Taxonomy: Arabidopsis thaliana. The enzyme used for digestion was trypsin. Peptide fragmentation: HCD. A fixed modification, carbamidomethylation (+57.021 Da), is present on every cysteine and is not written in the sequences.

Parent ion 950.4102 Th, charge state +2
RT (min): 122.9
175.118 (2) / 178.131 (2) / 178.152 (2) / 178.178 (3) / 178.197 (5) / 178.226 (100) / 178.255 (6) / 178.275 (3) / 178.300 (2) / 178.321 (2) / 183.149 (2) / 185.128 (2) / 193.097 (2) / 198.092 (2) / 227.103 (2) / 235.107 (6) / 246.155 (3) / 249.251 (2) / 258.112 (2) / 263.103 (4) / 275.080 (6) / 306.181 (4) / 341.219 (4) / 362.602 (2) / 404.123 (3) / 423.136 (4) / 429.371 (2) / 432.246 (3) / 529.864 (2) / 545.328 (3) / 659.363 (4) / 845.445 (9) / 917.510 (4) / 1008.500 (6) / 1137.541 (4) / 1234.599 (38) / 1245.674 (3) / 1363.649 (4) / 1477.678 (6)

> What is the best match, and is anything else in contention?
DFCNEPEYWNWLAR 99%

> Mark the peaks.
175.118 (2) y1 / 178.131 (2) n/a / 178.152 (2) n/a / 178.178 (3) n/a / 178.197 (5) n/a / 178.226 (100) n/a / 178.255 (6) n/a / 178.275 (3) n/a / 178.300 (2) n/a / 178.321 (2) n/a / 183.149 (2) n/a / 185.128 (2) n/a / 193.097 (2) n/a / 198.092 (2) n/a / 227.103 (2) n/a / 235.107 (6) a2 / 246.155 (3) y2 / 249.251 (2) n/a / 258.112 (2) n/a / 263.103 (4) b2 / 275.080 (6) n/a / 306.181 (4) n/a / 341.219 (4) n/a / 362.602 (2) n/a / 404.123 (3) int. CNE / 423.136 (4) b3 / 429.371 (2) n/a / 432.246 (3) n/a / 529.864 (2) n/a / 545.328 (3) y4 / 659.363 (4) y5 / 845.445 (9) y6 / 917.510 (4) n/a / 1008.500 (6) y7 / 1137.541 (4) y8 / 1234.599 (38) y9 / 1245.674 (3) n/a / 1363.649 (4) y10 / 1477.678 (6) y11

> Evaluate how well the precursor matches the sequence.
The expected m/z is 950.4096, making the error +0.6 ppm.

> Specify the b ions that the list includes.
b2 and b3.

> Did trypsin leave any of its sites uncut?
Missed cleavages: none.

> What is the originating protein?
(thale cress) hypothetical protein (AT9943_LOCUS16923, A0A7G2F1J9), residues 328 to 341; number of other genes with the same peptide: 3.